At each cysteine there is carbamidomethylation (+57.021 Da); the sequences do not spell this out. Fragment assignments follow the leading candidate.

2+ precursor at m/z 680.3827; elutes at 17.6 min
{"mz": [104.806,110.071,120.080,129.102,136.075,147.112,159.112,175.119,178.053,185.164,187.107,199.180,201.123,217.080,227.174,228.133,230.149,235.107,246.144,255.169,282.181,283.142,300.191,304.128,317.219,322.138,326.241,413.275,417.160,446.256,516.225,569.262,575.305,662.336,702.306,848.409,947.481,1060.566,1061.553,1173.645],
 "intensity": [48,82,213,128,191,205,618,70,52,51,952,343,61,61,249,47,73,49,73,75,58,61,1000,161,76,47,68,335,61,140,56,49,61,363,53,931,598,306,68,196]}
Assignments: y1-H2O 129.10, y1 147.11, a2 159.11, b2 187.11, int(LL-CO) 199.18, int(SE) 217.08, int(LL) 227.17, b3-H2O 282.18, b3 300.19, y3 317.22, int(VLL) 326.24, b4 413.28, int(SEEA) 417.16, y4 446.26, y5 575.31, y6 662.34, y7 848.41, y8 947.48, y9 1060.57, y10 1173.65
Top candidate: SVLLVWSEEAVK - very strong, 99%
Mods: none | Formula: C63H102N14O19 | Theoretical neutral mass: 1358.7446 Da | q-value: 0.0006 | Protein match: J domain-containing protein (dnajc13, Q54LZ3) | Precursor neutral mass: 1358.751 Da

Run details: Species listed for the study: Dictyostelium discoideum and Salmonella enterica subsp. enterica serovar Typhimurium str. 14028S. Experimental condition: fraction: gel slice 1. Protease for the digest: trypsin. Tandem mass spectra were obtained on Q Exactive by means of HCD fragmentation.